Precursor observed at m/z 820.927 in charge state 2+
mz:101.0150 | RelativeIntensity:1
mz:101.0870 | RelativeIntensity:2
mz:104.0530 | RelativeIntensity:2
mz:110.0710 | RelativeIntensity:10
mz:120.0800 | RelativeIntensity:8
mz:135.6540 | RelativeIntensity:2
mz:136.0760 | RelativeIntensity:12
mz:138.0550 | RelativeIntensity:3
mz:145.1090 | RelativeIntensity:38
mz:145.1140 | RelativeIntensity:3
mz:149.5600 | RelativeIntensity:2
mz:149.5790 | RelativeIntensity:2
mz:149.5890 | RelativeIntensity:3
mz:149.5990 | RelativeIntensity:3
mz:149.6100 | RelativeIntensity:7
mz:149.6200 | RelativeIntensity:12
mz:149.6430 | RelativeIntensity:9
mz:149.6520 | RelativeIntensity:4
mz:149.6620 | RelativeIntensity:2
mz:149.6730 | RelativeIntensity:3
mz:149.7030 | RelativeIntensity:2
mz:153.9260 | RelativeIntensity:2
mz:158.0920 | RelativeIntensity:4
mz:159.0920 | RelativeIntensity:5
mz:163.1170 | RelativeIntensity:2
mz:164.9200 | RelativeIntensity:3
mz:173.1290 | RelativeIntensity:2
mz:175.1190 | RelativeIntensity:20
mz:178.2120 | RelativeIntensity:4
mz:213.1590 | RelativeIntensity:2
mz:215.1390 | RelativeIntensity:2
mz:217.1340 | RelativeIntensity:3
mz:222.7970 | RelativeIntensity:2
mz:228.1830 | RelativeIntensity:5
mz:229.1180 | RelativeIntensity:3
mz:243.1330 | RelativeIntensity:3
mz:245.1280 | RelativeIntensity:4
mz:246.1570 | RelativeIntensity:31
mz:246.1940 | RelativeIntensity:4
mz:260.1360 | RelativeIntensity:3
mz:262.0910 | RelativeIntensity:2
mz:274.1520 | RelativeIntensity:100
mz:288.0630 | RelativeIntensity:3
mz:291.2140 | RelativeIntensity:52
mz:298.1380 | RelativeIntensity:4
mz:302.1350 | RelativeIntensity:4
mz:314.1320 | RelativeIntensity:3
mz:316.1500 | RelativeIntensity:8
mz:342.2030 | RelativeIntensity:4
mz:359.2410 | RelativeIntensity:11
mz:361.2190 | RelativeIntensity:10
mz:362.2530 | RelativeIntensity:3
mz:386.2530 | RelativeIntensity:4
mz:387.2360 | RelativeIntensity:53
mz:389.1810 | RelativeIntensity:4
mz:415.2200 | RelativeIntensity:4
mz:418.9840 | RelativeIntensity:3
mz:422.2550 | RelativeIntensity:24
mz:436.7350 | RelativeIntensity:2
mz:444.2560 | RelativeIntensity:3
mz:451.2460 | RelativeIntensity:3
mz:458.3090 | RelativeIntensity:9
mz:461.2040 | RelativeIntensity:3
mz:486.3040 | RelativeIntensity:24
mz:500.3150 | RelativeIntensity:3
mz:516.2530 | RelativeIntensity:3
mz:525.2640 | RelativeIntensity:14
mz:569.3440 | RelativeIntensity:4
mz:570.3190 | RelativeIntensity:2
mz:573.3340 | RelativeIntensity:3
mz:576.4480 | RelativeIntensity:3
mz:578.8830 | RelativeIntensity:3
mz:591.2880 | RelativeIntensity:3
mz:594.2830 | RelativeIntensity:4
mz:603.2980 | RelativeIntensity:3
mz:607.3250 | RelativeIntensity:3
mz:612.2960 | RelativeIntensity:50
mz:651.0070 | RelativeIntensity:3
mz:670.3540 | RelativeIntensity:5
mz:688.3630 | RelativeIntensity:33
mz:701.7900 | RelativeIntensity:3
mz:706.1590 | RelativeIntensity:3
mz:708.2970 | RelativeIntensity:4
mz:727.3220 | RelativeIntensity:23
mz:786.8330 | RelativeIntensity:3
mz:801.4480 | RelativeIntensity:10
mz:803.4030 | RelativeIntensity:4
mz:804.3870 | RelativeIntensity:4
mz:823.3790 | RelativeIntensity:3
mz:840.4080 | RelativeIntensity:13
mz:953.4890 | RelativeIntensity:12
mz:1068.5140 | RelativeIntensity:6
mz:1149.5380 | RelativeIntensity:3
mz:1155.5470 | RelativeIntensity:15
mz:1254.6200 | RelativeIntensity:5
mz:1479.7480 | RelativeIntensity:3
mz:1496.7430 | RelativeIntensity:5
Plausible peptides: {"[iTRAQ4plex]-EIVSDLIDSCMK[iTRAQ4plex]": "99%"}
Mods: an iTRAQ 4-plex tag on the N-terminus and an iTRAQ 4-plex tag on K12
Neutral mass: 1639.839 Da
Fragment ions: Imm-M (104.0530) | whole tag (145.1090) | internal IV (213.1590) | internal DL (229.1180) | a1 (246.1570) | b1 (274.1520) | y1 (291.2140) | internal SDL-H2O (298.1380) | internal VSD (302.1350) | internal SDL (316.1500) | internal DLI (342.2030) | a2 (359.2410) | b2 (387.2360) | internal IVSD (415.2200) | y2 (422.2550) | a3 (458.3090) | b3 (486.3040) | y3 (525.2640) | b4 (573.3340) | y4-H2O (594.2830) | y4 (612.2960) | b5-H2O (670.3540) | b5 (688.3630) | y5 (727.3220) | b6 (801.4480) | y6-NH3 (823.3790) | y6 (840.4080) | y7 (953.4890) | y8 (1068.5140) | y9 (1155.5470) | y10 (1254.6200)

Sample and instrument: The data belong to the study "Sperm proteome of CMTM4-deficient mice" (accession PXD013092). Species of origin: Mus musculus. The sample: material: sperm; itraq mix: Cmtm4 knockout and wild type. Digestion of the proteins employed trypsin. Tandem mass spectra were obtained on Q Exactive.